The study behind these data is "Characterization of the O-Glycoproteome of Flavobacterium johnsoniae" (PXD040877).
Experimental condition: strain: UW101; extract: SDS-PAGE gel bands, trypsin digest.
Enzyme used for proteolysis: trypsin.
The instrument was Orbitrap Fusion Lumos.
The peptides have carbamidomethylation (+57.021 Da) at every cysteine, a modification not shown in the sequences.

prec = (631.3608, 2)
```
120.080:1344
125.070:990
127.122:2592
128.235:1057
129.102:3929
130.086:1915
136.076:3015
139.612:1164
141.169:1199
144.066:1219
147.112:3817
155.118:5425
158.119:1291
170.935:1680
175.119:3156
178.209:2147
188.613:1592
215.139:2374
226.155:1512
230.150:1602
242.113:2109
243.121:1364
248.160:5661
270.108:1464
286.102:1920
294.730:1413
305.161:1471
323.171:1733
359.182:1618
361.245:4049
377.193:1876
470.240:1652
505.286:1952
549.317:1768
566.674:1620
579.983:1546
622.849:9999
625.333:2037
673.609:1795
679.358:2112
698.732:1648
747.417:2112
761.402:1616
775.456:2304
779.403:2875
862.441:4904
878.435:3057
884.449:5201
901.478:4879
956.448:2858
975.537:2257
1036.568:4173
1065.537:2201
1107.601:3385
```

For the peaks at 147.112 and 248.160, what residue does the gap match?
The spacing comes out at 101.048. That corresponds to threonine (T), residue mass 101.048.

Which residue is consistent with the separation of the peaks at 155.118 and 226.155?
That is a gap of 71.037, so it matches alanine (A) (residue mass 71.037).

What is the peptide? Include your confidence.
[Delta:H(2)C(2)]-KANFATLELTK 90%

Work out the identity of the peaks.
immonium F (120.080), a1 (127.122), y1-H2O (129.102), y1-NH3 (130.086), y1 (147.112), b1 (155.118), int. TL (215.139), b2 (226.155), y2-H2O (230.150), y2 (248.160), b3-NH3 (323.171), y3 (361.245), b4-NH3 (470.240), prec-NH3++ (622.849), y7 (775.456), b8-NH3 (884.449), b8 (901.478), y9 (1036.568), y10 (1107.601)

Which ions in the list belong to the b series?
b1, b2 and b8.

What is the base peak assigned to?
Identity of m/z 622.849: prec-NH3++ - the whole peptide after loss of ammonia.